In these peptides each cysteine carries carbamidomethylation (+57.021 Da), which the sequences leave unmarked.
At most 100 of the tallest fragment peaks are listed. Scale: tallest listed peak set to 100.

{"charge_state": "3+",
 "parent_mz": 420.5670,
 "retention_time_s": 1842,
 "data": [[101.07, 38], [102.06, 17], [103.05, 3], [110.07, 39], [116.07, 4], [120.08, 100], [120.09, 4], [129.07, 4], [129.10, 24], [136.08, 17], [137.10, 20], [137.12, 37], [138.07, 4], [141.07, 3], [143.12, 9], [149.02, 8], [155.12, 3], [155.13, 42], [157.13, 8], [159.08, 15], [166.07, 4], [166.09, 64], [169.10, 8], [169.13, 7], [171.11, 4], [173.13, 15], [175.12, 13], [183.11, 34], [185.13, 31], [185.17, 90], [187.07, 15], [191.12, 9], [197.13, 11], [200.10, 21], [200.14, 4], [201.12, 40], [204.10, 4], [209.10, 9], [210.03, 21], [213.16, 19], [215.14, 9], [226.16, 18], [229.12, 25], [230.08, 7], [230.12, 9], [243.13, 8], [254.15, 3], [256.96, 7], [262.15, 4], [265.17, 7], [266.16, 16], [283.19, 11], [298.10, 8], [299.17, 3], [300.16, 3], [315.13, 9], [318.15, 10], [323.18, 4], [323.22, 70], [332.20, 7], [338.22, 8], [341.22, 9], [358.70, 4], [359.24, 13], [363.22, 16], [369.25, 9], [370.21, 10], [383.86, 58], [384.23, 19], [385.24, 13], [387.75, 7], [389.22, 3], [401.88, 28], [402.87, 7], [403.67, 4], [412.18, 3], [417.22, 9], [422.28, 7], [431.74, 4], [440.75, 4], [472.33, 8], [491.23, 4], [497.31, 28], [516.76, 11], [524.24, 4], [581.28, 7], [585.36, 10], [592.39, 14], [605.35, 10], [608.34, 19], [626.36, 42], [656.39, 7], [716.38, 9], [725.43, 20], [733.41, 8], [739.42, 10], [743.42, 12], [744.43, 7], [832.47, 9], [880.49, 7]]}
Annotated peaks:
| m/z | ion |
|---|---|
| 155.13 | y1 +K(+8.01) |
| 226.16 | y2 +A |
| 363.22 | y3 +H |
| 605.35 | y5 +EL |
| 733.41 | y6 +Q |
| 832.47 | y7 +V |
| 229.12 | b2 +LD |
| 300.16 | b3 +A |
| 137.12 | y1-H2O |
| 716.38 | y6-NH3 |
| 358.70 | y6-NH3^2+ |
| 201.12 | a2 |
| 101.07 | Q immonium |
| 102.06 | E immonium |
| 110.07 | H immonium |
Best match: LDAQVQELHAK(+8.01) (confidence 90%)
Chemical formula: C48[13C]6H90N14[15N]2O18
Calculated monoisotopic mass: 1258.6761 Da
Precursor mass error: +2.4 ppm
Share of listed intensity explained: 20%
Bonds covered: 8 of 10
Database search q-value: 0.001
Order not shown by the fragments: L1-D2, E7-L8

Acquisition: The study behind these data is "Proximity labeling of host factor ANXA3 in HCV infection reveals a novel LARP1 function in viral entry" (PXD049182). Recorded for this sample: organism: Homo sapiens; hepatitis C virus; strain: Huh7.5; material: cell lysate streptavidin pull-down; extract: biotinylated proteins, streptavidin enrichment, in-gel trypsin digest. The protein sample was treated with trypsin for digestion. Tandem mass spectra were obtained on Q Exactive by means of HCD fragmentation.